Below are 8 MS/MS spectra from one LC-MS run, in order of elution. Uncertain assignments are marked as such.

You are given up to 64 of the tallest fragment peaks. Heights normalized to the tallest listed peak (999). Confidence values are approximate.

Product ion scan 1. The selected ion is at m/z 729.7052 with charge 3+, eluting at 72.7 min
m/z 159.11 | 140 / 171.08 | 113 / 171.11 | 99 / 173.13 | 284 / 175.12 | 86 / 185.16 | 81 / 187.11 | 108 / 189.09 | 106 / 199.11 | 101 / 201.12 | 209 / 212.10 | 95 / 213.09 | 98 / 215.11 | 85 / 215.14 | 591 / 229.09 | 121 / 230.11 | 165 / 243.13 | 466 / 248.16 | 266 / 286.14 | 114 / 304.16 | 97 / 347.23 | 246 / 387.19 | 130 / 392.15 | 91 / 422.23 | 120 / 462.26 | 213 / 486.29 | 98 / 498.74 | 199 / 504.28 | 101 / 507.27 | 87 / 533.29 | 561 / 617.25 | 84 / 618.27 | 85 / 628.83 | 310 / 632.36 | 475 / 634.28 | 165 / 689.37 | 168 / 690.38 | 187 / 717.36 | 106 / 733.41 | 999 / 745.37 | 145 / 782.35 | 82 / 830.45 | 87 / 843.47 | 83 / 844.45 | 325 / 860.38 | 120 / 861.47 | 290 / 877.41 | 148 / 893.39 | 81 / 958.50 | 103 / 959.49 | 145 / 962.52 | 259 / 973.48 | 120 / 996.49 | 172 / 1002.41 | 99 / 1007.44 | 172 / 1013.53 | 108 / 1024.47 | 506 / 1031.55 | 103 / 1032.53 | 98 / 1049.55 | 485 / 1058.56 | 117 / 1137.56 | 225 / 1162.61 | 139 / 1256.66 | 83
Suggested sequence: LENNYKDFISTQTVADVTK via the M+1 peak
Conf.: firm
Other possibilities: none
Mods: none; Chemical formula: C96H152N24O34; Calculated mass: 2185.0903 Da; Residues whose order the peaks leave open: L1-E2, N3-Y5, K6-D7, T18-K19
What each peak is:
int. ST-18	171.08
int. VA	171.11
int. IS-28	173.13
int. ST	189.09
int. IS	201.12
int. TQ-18	212.10
a2	215.14
int. NN	229.09
int. TQ	230.11
b2	243.13
y2	248.16
int. VAD	286.14
y3	347.23
int. TVAD	387.19
int. NNY	392.15
y8-18^2	422.23
y4	462.26
int. KDFI	504.28
y5	533.29
b5-17	617.25
y6	632.36
b5	634.28
y7	733.41
y8-17	844.45
b7-17	860.38
y8	861.47
b7	877.41
y9	962.52
b8-17	1007.44
b8	1024.47
y10	1049.55
b9	1137.56

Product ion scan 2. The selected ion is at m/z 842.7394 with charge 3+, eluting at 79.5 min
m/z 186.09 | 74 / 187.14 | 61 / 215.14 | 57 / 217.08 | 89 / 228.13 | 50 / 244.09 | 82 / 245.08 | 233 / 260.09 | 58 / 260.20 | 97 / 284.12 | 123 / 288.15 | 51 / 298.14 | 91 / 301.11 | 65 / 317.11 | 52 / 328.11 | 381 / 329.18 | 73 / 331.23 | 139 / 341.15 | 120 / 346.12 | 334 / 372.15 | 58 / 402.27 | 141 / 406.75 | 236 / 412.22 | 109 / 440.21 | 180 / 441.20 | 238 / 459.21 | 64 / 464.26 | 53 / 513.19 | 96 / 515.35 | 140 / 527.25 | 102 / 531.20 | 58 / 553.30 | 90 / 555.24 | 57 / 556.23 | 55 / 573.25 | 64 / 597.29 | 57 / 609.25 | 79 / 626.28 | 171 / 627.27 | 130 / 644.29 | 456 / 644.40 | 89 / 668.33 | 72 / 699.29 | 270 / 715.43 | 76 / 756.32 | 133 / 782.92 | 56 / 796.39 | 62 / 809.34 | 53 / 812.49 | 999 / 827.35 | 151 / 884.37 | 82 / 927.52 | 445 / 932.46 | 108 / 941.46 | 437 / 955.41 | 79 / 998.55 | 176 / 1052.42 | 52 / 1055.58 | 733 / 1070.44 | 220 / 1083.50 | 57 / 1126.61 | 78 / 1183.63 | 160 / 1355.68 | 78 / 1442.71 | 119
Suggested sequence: DETINAPGEGVSGDGAGADPAELAALK via the M+1 peak
Conf.: firm
Other possibilities: none
Mods: none; Chemical formula: C105H169N29O43; Calculated mass: 2524.1929 Da; Residues whose order the peaks leave open: D1-E2, P7-V11, G13-D14, L26-K27
What each peak is:
int. NA	186.09
int. TI-28	187.14
int. TI	215.14
a2	217.08
int. IN	228.13
int. GEG	244.09
b2	245.08
int. SGD	260.09
y2	260.20
int. PGE	284.12
int. PAE	298.14
int. GDGA	301.11
int. SGDG	317.11
b3-18	328.11
int. TIN	329.18
y3	331.23
int. PGEG	341.15
b3	346.12
y4	402.27
y8^2	406.75
int. PGEGV	440.21
b4-18	441.20
b4	459.21
y9^2	464.26
y5	515.35
int. PGEGVS	527.25
int. PAELAA	553.30
b5-18	555.24
b5-17	556.23
b5	573.25
b6-18	626.28
b6-17	627.27
b6	644.29
y6	644.40
y7	715.43
y8	812.49
y9	927.52
y21-18^2	932.46
y21^2	941.46
y10	998.55
y11	1055.58
b11	1083.50
y12	1126.61
y13	1183.63
y15	1355.68
y16	1442.71

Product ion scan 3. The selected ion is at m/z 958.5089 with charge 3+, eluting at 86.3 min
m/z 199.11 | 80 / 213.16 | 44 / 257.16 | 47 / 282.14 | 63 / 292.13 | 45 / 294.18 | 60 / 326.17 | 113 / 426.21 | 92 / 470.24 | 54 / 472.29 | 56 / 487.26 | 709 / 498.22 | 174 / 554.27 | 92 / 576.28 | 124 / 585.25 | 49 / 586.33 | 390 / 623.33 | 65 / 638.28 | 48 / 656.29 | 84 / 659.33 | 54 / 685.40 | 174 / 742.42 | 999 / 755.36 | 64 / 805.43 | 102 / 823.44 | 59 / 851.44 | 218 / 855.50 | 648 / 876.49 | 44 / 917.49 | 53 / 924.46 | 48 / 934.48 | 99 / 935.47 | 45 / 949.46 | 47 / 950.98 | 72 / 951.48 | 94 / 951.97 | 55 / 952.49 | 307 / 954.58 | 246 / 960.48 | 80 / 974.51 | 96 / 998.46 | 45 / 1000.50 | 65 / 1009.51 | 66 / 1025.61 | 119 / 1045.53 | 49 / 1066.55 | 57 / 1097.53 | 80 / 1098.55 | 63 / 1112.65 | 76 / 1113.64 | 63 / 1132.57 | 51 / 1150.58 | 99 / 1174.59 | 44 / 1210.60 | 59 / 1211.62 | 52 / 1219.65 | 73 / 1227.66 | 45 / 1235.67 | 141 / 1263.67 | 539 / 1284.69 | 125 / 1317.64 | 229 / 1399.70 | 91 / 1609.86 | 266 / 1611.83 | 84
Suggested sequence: GRPDQPTVTPTLPLDGDSAVLGVVPGSAR via the M+1 peak
Conf.: firm
Other possibilities: none
Mods: none; Chemical formula: C124H206N36O42; Calculated mass: 2871.5090 Da; Residues whose order the peaks leave open: G1-D4, P6-V8, P10-T11, P13-D15, P25-R29
What each peak is:
int. PT	199.11
int. VL	213.16
int. PLD	326.17
b4	426.21
y5-17	470.24
y5	487.26
int. PLDGD	498.22
b5	554.27
int. PLDGDS	585.25
y6	586.33
b12-18^2	623.33
y7	685.40
y8	742.42
y17^2	805.43
b16^2	823.44
b8	851.44
y9	855.50
b18^2	924.46
b9-18	934.48
b9-17	935.47
b19-18^2	950.98
b19-18^2 iso1	951.48
b9	952.49
y10	954.58
b20-18^2	1000.50
b20^2	1009.51
y11	1025.61
y12	1112.65
b11-18	1132.57
b11	1150.58
y13	1227.66
a12	1235.67
b12	1263.67
y14	1284.69
y17	1609.86

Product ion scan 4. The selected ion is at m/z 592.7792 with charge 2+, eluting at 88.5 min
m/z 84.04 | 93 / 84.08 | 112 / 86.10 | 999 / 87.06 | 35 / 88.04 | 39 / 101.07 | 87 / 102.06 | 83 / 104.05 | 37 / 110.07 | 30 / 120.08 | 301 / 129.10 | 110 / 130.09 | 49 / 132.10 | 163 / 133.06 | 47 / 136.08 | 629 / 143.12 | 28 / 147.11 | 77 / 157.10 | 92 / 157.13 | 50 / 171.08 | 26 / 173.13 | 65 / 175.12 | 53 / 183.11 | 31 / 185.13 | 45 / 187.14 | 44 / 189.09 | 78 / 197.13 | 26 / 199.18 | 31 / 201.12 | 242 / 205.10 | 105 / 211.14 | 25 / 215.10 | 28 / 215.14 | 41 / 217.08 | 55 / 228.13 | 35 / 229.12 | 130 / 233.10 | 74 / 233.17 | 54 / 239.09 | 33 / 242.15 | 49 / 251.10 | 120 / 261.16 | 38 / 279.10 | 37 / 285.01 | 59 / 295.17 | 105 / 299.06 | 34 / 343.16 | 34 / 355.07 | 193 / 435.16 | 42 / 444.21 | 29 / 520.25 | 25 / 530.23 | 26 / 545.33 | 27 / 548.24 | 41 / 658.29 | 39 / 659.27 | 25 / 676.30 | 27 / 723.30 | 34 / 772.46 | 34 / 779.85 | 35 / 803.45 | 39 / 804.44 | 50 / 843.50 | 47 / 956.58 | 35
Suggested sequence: TMSDLQVDYL
Conf.: good
Other possibilities: none
Mods: none; Chemical formula: C51H81N11O19S; Calculated mass: 1183.5431 Da; Mass error: +0.6 ppm; Peptide ends: one end was not made by the enzyme; Residues whose order the peaks leave open: T1-M2, S3-D4, V7-D8
What each peak is:
imm. Q-17	84.04
imm. L/I	86.10
imm. D	88.04
imm. Q	101.07
imm. M	104.05
y1	132.10
imm. Y	136.08
int. DL-28	201.12
a2	205.10
int. VD	215.10
int. QV	228.13
int. DL	229.12
b2	233.10
int. LQ	242.15
int. DY-28	251.10
int. DY	279.10
y2	295.17
int. QVD	343.16
b4	435.16
int. SDLQ	444.21
a5	520.25
b5-18	530.23
b5	548.24
b6-18	658.29
b6-17	659.27
b6	676.30

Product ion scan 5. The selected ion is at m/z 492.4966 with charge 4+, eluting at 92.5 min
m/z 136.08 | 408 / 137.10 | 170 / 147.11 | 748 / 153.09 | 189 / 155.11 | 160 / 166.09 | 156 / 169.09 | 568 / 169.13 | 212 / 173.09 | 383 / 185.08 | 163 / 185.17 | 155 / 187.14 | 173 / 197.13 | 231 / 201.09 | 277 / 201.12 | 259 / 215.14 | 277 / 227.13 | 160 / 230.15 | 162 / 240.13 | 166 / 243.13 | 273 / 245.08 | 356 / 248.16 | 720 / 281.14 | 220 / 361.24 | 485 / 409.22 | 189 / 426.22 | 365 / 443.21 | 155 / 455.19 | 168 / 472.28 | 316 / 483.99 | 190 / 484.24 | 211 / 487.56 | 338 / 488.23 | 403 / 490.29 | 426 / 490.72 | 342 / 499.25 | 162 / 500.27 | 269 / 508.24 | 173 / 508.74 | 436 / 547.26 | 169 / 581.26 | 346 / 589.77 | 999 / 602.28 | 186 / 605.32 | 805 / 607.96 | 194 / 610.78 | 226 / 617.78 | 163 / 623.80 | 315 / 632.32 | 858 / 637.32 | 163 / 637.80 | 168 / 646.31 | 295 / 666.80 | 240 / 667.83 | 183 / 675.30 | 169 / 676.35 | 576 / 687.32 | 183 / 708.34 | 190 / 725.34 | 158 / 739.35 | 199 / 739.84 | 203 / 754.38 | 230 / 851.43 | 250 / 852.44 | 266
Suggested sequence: KEELENQVIGLADELTK, carrying a calcium ion in place of two protons (+37.947 Da) at an undetermined site
Conf.: good
Other possibilities: none
What each peak is:
y1	147.11
a2	230.15
b2-18	240.13
y2	248.16
y3	361.24
b7^2	455.19
y4-18	472.28
y4	490.29
b4	500.27
b10-17^2	581.26
b10^2	589.77
y5	605.32
b11-17^2	637.80
b11^2	646.31
y6	676.35
y13-18^2	725.34
b13^2	739.35

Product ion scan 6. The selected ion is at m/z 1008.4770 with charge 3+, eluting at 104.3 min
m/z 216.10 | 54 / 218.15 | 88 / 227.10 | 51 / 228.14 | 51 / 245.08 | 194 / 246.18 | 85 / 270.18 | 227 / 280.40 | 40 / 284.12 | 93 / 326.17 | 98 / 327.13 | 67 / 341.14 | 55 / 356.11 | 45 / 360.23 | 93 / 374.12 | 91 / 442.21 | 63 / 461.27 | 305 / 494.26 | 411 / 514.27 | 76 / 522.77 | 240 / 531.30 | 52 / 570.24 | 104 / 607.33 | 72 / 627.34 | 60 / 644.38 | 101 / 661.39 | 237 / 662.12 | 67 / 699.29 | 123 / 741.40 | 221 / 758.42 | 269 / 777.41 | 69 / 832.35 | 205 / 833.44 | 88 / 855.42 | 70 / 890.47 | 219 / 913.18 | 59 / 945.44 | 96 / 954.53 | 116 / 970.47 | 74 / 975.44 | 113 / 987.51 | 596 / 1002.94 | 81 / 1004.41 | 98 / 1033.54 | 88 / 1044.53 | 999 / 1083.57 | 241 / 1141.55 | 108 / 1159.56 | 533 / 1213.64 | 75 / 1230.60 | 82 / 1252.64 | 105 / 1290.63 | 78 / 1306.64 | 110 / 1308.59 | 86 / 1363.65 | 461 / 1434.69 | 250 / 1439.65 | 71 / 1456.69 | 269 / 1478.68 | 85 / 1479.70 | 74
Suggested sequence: IGVINFNPVEEDEMAGFDGPGGDSLTNVK via the M+2 peak
Conf.: firm
Other possibilities: none
Mods: none; Chemical formula: C131H201N33O47S; Calculated mass: 3020.4073 Da; Residues whose order the peaks leave open: I1-V3, I4-F6, P8-V9, E11-E13, G22-D23, S24-L25, V28-K29
What each peak is:
int. TN	216.10
int. IN	228.14
int. ED	245.08
y2	246.18
b3	270.18
int. PVE	326.17
int. DGPG	327.13
int. EED-18	356.11
y3	360.23
int. EED	374.12
y4	461.27
y10^2	494.26
y11^2	522.77
int. PVEED	570.24
b6-17	627.34
b6	644.38
y6	661.39
int. PVEEDE	699.29
b7-17	741.40
b7	758.42
y8	833.44
y9	890.47
b9	954.53
y10-17	970.47
y10	987.51
y11	1044.53
b10	1083.57
y12-18	1141.55
y12	1159.56
y13	1306.64
y14	1363.65
y15	1434.69
b13-17	1439.65
b13	1456.69

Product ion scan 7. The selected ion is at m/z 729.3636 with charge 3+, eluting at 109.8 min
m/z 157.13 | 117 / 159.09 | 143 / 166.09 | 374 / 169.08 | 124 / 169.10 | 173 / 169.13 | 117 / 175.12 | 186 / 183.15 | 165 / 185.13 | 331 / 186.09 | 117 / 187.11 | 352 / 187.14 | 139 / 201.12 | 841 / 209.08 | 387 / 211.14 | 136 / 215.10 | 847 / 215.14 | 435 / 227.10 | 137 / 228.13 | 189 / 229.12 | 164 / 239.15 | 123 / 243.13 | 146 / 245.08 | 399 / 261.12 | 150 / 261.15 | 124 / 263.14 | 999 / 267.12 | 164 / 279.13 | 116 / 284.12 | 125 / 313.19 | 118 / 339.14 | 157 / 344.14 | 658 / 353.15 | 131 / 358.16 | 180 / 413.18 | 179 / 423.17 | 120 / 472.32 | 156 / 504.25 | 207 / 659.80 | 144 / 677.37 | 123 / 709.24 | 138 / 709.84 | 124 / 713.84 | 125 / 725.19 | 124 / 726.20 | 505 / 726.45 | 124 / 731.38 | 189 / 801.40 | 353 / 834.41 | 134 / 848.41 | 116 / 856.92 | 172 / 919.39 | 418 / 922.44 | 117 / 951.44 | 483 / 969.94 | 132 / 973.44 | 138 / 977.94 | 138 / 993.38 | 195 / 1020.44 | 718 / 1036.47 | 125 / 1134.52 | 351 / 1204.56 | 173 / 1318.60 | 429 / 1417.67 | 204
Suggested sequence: VDELQALVNALTGENDH(+57.02)YK
Conf.: fair
Other possibilities: none
What each peak is:
a2	187.11
b2	215.10
int. LQA	313.19
b3	344.14
y5-18^2	358.16
y3	504.25
y11^2	659.80
y14^2	801.40
y15-17^2	856.92
y7	919.39
y8	1020.44
y10	1204.56
y11	1318.60
y12	1417.67

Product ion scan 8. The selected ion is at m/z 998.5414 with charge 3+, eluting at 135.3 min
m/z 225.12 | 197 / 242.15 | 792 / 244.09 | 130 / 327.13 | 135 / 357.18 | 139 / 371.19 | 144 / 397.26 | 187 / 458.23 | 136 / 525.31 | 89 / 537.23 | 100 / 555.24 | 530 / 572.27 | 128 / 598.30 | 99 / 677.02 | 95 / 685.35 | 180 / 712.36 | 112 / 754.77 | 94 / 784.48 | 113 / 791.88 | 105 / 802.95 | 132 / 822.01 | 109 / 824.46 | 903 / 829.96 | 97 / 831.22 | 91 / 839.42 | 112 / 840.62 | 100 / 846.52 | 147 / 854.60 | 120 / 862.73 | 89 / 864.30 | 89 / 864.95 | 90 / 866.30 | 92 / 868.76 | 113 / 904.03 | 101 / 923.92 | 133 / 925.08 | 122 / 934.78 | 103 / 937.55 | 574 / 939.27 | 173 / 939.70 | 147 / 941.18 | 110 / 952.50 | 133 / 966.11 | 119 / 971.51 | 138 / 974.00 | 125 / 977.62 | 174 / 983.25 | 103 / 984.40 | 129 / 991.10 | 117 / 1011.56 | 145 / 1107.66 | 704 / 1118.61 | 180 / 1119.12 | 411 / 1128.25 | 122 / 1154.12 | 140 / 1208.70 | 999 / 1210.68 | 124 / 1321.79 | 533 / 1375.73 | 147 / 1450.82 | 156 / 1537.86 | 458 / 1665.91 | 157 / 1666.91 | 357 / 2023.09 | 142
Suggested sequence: IQESNLATIDQLQSEITGLLGEIQHLK via the M+2 peak
Conf.: firm
Other possibilities: none
Mods: none; Chemical formula: C130H219N35O45; Calculated mass: 2990.5924 Da; Residues whose order the peaks leave open: I1-Q2, T8-I9, D10-L12, G18-L19, G21-I23, H25-K27
What each peak is:
b2-17	225.12
b2	242.15
int. DQ	244.09
int. IDQ	357.18
b3	371.19
y3	397.26
b4	458.23
y4	525.31
b5-17	555.24
b5	572.27
b6	685.35
y7	824.46
b8-18	839.42
y8	937.55
b9-18	952.50
y18^2	1011.56
y10	1107.66
y20^2	1118.61
y20^2 iso1	1119.12
y21^2	1154.12
y11	1208.70
y22^2	1210.68
y12	1321.79
y25^2	1375.73
y13	1450.82
y14	1537.86
y15	1665.91
y15 iso1	1666.91

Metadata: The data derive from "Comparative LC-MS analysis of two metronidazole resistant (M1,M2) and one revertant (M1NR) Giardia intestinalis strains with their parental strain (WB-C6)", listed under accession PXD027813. organism=Giardia lamblia ATCC 50803. Trophozoites grown to 80% confluence in TYI-S-33, PBS-washed pellets lysed in octyl glucopyranoside/6 M urea, reduced, alkylated, on-filter trypsin digest; label-free 150 min C18 reversed-phase gradient on Q Exactive Plus Orbitrap. Conditions of this sample: material: trophozoite cells; medium: TYI-S-33; strain: WB-C6; genotype: parental, metronidazole sensitive. Peptides were produced with trypsin as the protease. Spectra were acquired by HCD fragmentation; the instrument was Q Exactive Plus.